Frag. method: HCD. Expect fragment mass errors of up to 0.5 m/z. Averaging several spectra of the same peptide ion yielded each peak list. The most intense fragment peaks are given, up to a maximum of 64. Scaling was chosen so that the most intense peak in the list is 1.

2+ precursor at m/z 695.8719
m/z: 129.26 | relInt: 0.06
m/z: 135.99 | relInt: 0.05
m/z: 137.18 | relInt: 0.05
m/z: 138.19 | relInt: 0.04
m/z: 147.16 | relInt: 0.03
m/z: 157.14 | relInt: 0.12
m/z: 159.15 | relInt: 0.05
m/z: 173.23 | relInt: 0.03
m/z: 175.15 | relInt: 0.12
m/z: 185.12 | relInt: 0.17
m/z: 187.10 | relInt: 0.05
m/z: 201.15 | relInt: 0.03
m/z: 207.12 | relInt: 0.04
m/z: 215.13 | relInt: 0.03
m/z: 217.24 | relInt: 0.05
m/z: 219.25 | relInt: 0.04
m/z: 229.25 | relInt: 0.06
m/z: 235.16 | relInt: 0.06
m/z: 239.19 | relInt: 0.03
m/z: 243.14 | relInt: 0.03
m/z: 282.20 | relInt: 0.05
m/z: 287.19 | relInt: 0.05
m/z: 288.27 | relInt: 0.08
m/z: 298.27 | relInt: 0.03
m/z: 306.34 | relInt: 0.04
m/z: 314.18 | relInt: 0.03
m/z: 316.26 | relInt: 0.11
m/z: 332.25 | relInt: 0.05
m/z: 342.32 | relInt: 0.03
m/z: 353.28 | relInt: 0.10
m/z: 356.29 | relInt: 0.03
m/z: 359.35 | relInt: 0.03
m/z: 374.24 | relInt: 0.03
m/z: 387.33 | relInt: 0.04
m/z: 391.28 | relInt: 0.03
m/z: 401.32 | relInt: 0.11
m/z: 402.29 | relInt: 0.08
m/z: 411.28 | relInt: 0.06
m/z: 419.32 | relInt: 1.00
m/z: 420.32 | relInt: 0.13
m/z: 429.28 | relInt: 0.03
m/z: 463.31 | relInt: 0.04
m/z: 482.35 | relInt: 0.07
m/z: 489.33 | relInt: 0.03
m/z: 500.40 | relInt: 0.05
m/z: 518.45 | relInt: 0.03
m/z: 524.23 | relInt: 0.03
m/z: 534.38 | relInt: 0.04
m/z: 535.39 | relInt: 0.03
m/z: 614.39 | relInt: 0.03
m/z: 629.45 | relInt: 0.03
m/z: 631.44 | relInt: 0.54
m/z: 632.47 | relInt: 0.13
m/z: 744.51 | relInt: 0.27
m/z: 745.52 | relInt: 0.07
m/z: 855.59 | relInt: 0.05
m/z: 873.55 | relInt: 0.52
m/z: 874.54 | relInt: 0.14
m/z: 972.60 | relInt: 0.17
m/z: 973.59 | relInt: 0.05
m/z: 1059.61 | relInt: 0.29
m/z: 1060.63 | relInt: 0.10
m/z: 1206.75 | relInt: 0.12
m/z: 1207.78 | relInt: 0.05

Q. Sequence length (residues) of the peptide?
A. It contains 12 residues.

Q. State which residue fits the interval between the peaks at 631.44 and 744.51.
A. The match is leucine or isoleucine (L/I): gap 113.07, residue mass 113.08.

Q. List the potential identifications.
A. LAFSVEIPDPFR
Posterior probability: 0.99

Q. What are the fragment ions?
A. y3 or b4 at 419.32, y5 at 631.44, y7 at 873.55, y9 at 1059.61, y6 at 744.51, y8 or b9 at 972.60, b2 at 185.12, y7 isotope at 874.54, y5 isotope at 632.47, y1 at 175.15, a2 or y1-H2O at 157.14, y10 at 1206.75, b4-H2O or y3-H2O at 401.32, y9 isotope at 1060.63, y6 isotope at 745.52, y7-H2O at 855.59, b3 at 332.25, b5-H2O at 500.40, y10 isotope at 1207.78, y4 at 534.38, b3-H2O at 314.18, y5-NH3 at 614.39, a4 at 391.28, b6-H2O at 629.45, b5 at 518.45

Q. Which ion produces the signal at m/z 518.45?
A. m/z 518.45 is identified as b5, representing the first 5 residues (LAFSV), charge 1+.

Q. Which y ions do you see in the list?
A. y1, y4, y5, y6, y7, y9 and y10.